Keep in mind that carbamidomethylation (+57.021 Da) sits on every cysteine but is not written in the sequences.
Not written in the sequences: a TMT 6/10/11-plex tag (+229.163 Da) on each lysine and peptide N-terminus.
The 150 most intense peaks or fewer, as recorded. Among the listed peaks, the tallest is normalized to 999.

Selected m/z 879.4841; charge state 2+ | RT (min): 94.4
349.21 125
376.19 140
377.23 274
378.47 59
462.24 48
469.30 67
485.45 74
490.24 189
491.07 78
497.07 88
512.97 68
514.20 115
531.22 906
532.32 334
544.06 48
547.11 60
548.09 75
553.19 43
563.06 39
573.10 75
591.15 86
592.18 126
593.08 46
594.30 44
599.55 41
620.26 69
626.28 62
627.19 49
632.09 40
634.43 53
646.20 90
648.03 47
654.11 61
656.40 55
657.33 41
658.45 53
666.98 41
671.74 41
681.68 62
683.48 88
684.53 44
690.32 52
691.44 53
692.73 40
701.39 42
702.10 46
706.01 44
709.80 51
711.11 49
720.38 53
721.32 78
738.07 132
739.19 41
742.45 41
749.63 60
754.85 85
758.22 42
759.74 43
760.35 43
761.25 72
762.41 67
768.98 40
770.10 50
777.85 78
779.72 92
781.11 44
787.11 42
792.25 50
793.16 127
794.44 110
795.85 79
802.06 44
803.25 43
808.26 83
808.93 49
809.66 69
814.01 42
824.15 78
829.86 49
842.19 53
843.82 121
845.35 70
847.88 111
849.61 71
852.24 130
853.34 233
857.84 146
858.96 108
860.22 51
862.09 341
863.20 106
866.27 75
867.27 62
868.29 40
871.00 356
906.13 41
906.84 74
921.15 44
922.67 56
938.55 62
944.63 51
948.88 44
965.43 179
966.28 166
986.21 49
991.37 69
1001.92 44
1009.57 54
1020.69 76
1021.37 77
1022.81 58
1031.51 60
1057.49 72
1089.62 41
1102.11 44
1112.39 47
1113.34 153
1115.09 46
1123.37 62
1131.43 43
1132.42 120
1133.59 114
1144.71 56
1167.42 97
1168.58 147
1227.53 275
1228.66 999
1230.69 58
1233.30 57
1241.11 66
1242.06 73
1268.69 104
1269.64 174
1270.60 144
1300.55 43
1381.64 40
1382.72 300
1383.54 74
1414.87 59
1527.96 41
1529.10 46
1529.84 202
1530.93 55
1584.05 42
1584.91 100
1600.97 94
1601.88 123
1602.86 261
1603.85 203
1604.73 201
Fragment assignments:
y4+: 531.22
y5+: 646.20
y6+: 793.16
y9+: 1167.42
y10+: 1268.69
y11+: 1381.64
b1+: 377.23
b2+: 490.24
b3+: 591.15
b5+: 852.24
b6+: 965.43
b7+: 1112.39
b8+: 1227.53
y4-NH3+: 514.20
b4-H2O+: 720.38
a1+: 349.21
a2+: 462.24
b2+ isotope: 491.07
y4+ isotope: 532.32
Peptide: FLTFNIFDWLGR (confidence 0.99)
Mods: only the fixed ones
Intensity explained: 23%
Cleavages seen: 7 of 11
From protein: Equilibrative nucleoside transporter 1 (SLC29A1, Q99808)
Species: Homo sapiens

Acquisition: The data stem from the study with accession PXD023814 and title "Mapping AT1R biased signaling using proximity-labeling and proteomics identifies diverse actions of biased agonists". The sample was prepared from Homo sapiens. Sample details: material: cells (streptavidin-enriched proximity-labeled proteins); genotype: doxycycline-inducible AT1R-APEX overexpression; extract: biotin-streptavidin enrichment; method: TMT multiplexed labeling, Orbitrap. The proteins were cleaved with trypsin. The experiment used CID for fragmentation. Expect fragment mass errors of up to 0.5 m/z.